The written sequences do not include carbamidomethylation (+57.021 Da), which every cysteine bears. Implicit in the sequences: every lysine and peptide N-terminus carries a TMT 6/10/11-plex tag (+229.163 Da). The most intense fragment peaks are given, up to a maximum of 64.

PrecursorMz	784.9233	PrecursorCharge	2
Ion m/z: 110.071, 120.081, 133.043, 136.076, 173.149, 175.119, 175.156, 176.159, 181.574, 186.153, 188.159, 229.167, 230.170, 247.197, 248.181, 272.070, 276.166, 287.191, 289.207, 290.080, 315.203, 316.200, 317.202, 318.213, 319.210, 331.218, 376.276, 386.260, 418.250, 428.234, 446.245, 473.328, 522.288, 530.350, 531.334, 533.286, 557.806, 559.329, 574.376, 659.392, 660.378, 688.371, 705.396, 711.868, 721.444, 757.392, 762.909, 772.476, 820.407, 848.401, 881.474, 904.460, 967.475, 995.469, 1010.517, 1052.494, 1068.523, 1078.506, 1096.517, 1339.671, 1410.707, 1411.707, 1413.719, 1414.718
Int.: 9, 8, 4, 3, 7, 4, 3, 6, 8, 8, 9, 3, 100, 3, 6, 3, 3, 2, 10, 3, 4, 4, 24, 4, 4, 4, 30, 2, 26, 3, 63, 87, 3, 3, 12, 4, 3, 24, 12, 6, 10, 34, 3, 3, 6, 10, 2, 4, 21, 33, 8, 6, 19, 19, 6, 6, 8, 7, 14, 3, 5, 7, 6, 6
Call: SEIECFTPK
Certainty: secure, 99%
Modifications: only the fixed ones
Precursor error: -0.1 ppm
Bonds covered: 8 of 8
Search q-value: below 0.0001
Protein match: Metabotropic glutamate receptor 5 (Grm5, Q3UVX5)
Order taken from the database: none
Peak identities: 230.17 is tag ion, 473.33 is y2, 446.25 is b2, 688.37 is b4, 848.40 is b5, 376.28 is y1, 418.25 is a2, 559.33 is b3, 317.20 is b1, 820.41 is a5, 995.47 is b6, 967.48 is a6, 1096.52 is b7, 574.38 is y3, 531.33 is a3, 289.21 is a1, 660.38 is a4, 881.47 is y5, 1068.52 is a7, 120.08 is imm F, 1078.51 is b7-H2O, 1010.52 is y6, 721.44 is y4, 133.04 is imm C(cam), 428.23 is b2-H2O, 290.08 is EC internal, 272.07 is EC-H2O internal

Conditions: The biological material was derived from Mus musculus. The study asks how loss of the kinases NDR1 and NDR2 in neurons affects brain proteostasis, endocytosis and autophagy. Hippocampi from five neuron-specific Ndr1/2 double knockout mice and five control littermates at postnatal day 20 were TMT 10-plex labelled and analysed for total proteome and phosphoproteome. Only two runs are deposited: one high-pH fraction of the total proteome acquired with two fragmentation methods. The sample: strain: C57BL/6J background; material: hippocampus; time: postnatal day 20; extract: total proteome (phospho-enrichment flow-through), high-pH reversed-phase fraction; tmt mix: 5 control and 5 Ndr1/2 double knockout hippocampi; fraction: high-pH fraction 4. The proteins underwent trypsin digestion. MS2 spectra: HCD, acquired on Orbitrap Eclipse.